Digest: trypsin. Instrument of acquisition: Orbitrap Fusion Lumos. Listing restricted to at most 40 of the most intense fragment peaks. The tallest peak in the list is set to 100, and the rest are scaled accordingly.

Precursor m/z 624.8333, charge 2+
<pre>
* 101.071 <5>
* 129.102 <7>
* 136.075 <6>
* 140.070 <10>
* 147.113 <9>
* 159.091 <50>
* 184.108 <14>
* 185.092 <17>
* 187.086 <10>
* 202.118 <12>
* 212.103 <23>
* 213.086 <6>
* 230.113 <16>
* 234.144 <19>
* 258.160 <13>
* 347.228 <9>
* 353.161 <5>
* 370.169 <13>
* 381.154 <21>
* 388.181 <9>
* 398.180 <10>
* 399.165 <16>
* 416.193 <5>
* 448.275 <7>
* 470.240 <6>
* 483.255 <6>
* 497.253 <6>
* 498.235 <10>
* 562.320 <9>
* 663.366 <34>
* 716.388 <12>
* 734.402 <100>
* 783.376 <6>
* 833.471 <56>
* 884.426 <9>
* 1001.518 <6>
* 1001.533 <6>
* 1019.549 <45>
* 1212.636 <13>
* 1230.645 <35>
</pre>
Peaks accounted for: {"y(7)": 734.402, "y(8)": 833.471, "Imm-W": 159.091, "y(9)": 1019.549, "y(6)": 663.366, "b(2)-H2O": 212.103, "y(2)": 234.144, "b(3)-NH3": 399.165, "b(2)": 230.113, "a(2)": 202.118, "y(7)-H2O": 716.388, "b(3)-H2O": 398.180, "b(4)-NH3": 498.235, "b(8)-H2O": 884.426, "y(1)": 147.113, "y(5)": 562.320, "int. ATNT": 388.181, "y(3)": 347.228, "y(4)": 448.275, "y(1)-H2O": 129.102, "y(9)-H2O": 1001.533, "b(7)-H2O": 783.376, "b(2)-NH3": 213.086, "b(4)-H2O": 497.253, "b(3)": 416.193, "a(1)": 101.071}
Possible peptides: {"QTWVATNTLSK": "very high"}
Mods: none; Formula: C55H89N15O18; Calculated monoisotopic mass: 1247.6510 Da; Error: +0.8 ppm; Explained intensity: 74%; Bond coverage: 9 of 10; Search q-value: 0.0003; Precursor neutral mass: 1247.652 Da